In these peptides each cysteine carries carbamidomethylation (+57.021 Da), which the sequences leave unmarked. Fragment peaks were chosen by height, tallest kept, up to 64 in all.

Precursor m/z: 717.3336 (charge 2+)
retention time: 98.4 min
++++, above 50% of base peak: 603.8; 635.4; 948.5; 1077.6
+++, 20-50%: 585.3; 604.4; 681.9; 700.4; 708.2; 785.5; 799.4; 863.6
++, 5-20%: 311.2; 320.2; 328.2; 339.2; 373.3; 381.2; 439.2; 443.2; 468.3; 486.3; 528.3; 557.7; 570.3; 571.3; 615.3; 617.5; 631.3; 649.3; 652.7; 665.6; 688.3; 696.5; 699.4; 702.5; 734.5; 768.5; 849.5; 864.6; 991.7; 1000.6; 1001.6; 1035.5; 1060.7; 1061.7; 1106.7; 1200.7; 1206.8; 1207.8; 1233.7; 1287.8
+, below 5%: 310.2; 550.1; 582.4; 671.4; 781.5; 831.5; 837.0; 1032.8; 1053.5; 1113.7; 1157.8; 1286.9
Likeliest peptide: EAGVEYAEGFFSK (almost certain, 99%)
Modified residues: none
Bonds covered: 8 of 12
Source protein: N-acetyl-alpha-D-glucosaminyl L-malate deacetylase 1 (bshB1, P42981)
Species: Bacillus subtilis
Precursor neutral mass: 1432.653 Da
Peak assignments: y(3) = 381.2 | y(4) = 528.3 | y(5) = 585.3 | y(7) = 785.5 | y(8) = 948.5 | y(9) = 1077.6 | y(11) = 1233.7 | y(11) 2+ = 617.5 | b(5) = 486.3 | b(6) = 649.3 | b(8) = 849.5 | b(10) = 1053.5 | b(11) = 1200.7 | y(6)-H2O = 696.5 | b(4)-H2O = 339.2 | b(5)-H2O = 468.3 | b(6)-H2O = 631.3 | b(7)-H2O = 702.5 | b(8)-H2O = 831.5 | b(10)-H2O = 1035.5 | parent-H2O 2+ = 708.2

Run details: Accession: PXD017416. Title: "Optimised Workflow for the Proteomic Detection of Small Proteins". Sample origin: Bacillus subtilis subsp. subtilis str. 168. Recorded for this sample: strain: 168 trp+; material: cells; extract: trypsin digest; method: LTQ Orbitrap Elite, CID. Digestion of the proteins employed trypsin. Fragmented by CID. Fragment masses are of low resolution, good to about 0.5 m/z.